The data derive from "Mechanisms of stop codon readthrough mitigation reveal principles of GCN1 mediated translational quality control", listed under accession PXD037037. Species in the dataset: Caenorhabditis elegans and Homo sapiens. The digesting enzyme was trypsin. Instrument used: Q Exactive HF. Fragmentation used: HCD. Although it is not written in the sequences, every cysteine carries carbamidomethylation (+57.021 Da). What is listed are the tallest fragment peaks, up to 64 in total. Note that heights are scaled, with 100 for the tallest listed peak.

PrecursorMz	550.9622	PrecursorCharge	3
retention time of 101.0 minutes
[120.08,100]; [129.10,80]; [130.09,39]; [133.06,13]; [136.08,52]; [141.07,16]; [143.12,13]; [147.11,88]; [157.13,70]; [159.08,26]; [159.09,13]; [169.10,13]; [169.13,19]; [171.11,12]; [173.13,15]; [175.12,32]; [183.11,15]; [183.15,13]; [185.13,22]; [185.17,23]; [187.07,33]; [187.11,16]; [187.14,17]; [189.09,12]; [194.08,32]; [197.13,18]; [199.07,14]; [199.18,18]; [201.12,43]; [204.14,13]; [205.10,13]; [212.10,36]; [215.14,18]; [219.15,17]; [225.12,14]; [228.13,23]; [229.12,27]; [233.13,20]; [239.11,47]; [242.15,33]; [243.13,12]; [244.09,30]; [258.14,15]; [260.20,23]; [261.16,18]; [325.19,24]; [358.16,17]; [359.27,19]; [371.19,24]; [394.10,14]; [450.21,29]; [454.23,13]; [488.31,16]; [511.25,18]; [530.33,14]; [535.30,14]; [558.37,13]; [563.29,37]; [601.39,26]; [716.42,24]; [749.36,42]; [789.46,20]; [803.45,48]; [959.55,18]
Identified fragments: 147.11 -> y_1 +K | 260.20 -> y_2 +I | 359.27 -> y_3 +V | 488.31 -> y_4 +E | 601.39 -> y_5 +L | 716.42 -> y_6 +N(+0.98) | 803.45 -> y_7 +S | 959.55 -> y_9 +GV | 239.11 -> b_2 +TH | 450.21 -> b_4 +PN | 563.29 -> b_5 +I | 749.36 -> b_7 +EG | 129.10 -> y_1-H2O | 130.09 -> y_1-NH3 | 535.30 -> a_5 | 325.19 -> internal PNI | 358.16 -> internal N(+0.98)LE | 454.23 -> internal PNIE | 511.25 -> internal PNIEG
ID: THPNIEGVSN(+0.98)LEVIK (firm, 99%)
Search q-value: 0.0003
From protein: Plectin/eS10 N-terminal domain-containing protein (rps-10, O01869)
Observed mass: 1649.865 Da